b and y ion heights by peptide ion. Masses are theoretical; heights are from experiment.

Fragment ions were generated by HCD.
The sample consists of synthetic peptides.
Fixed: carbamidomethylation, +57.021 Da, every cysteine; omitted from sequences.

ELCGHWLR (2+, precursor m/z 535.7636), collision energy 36
```text
(175.119,47) [y1],
(243.134,6) [b2],
(288.203,28) [y2],
(306.174,28) [y4^2],
(334.685,8) [y5^2],
(414.700,37) [y6^2],
(471.242,9) [y7^2],
(474.282,60) [y3],
(597.245,2) [b5],
(611.341,30) [y4],
(668.363,80) [y5],
(783.324,2) [b6],
(828.393,100) [y6],
(941.477,3) [y7]
```

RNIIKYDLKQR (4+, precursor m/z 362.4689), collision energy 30
```text
(175.119,22) [y1],
(216.140,16) [y3^2],
(271.151,60) [b2],
(272.682,78) [y4^2],
(303.178,100) [y2],
(384.235,82) [b3],
(394.742,9) [b6^2],
(411.727,15) [y6^2],
(431.272,83) [y3],
(452.256,44) [b7^2],
(475.775,40) [y7^2],
(497.319,50) [b4],
(532.317,8) [y8^2],
(544.357,24) [y4],
(625.414,23) [b5],
(659.383,28) [y5],
(822.447,37) [y6]
```

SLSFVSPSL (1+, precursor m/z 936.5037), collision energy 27
```text
(201.123,13) [b2],
(219.134,12) [y2],
(288.155,16) [b3],
(316.187,100) [y3],
(403.219,96) [y4],
(435.224,18) [b4],
(502.287,5) [y5],
(534.292,22) [b5],
(621.324,26) [b6],
(649.356,4) [y6],
(718.377,5) [b7],
(736.388,4) [y7],
(805.409,3) [b8]
```

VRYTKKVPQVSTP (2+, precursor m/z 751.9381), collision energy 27
```text
(550.832,7) [b9^2],
(600.367,26) [b10^2],
(628.330,11) [y6],
(643.883,17) [b11^2],
(694.406,100) [b12^2],
(727.398,2) [y7],
(776.478,4) [b6],
(875.546,22) [b7],
(1199.726,2) [b10]
```

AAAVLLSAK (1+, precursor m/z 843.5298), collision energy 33
```text
(143.081,8) [b2],
(147.113,11) [y1],
(214.119,57) [b3],
(218.150,11) [y2],
(305.182,57) [y3],
(313.187,100) [b4],
(418.266,51) [y4],
(426.271,79) [b5],
(531.350,42) [y5],
(539.355,19) [b6],
(626.387,9) [b7],
(630.419,10) [y6],
(697.424,2) [b8],
(701.456,7) [y7]
```

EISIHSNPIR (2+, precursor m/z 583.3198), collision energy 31
```text
(175.119,21) [y1],
(243.134,11) [b2],
(330.166,15) [b3],
(362.198,66) [y6^2],
(385.256,17) [y3],
(418.741,15) [y7^2],
(462.257,49) [y8^2],
(499.299,13) [y4],
(518.799,11) [y9^2],
(580.309,8) [b5],
(586.331,76) [y5],
(723.390,100) [y6],
(781.384,2) [b7],
(836.474,13) [y7],
(923.506,51) [y8]
```

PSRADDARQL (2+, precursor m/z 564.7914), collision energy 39
```text
(132.102,5) [y1],
(185.092,7) [b2],
(260.160,5) [y2],
(321.646,8) [b6^2],
(341.193,10) [b3],
(357.164,1) [b7^2],
(412.230,4) [b4],
(416.262,3) [y3],
(435.215,38) [b8^2],
(472.749,4) [y8^2],
(487.299,100) [y4],
(499.244,17) [b9^2],
(516.265,6) [y9^2],
(527.257,30) [b5],
(602.326,21) [y5],
(642.284,94) [b6],
(713.321,13) [b7],
(717.353,8) [y6],
(788.390,20) [y7],
(869.422,1) [b8],
(997.481,3) [b9]
```

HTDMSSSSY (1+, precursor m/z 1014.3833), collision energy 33
```text
(182.081,3) [y1],
(239.114,100) [b2],
(269.113,7) [y2],
(354.141,81) [b3],
(443.177,4) [y4],
(485.181,46) [b4],
(530.209,3) [y5],
(572.213,35) [b5],
(659.245,17) [b6],
(746.277,16) [b7],
(833.309,16) [b8],
(877.324,4) [y8]
```

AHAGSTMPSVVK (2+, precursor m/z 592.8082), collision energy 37
```text
(147.113,18) [y1],
(209.103,100) [b2],
(246.181,15) [y2],
(280.140,20) [b3],
(337.162,4) [b4],
(345.250,4) [y3],
(424.194,2) [b5],
(432.282,2) [y4],
(525.242,6) [b6],
(529.334,35) [y5],
(557.290,6) [y11^2],
(656.282,15) [b7],
(761.423,2) [y7],
(840.367,5) [b9],
(848.455,3) [y8],
(905.476,13) [y9],
(939.435,3) [b10],
(976.513,19) [y10]
```

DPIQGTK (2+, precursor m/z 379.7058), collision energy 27
```text
(147.113,38) [y1],
(213.087,30) [b2],
(273.666,3) [y5^2],
(305.182,31) [y3],
(322.192,100) [y6^2],
(326.171,8) [b3],
(433.241,44) [y4],
(546.325,72) [y5],
(643.377,14) [y6]
```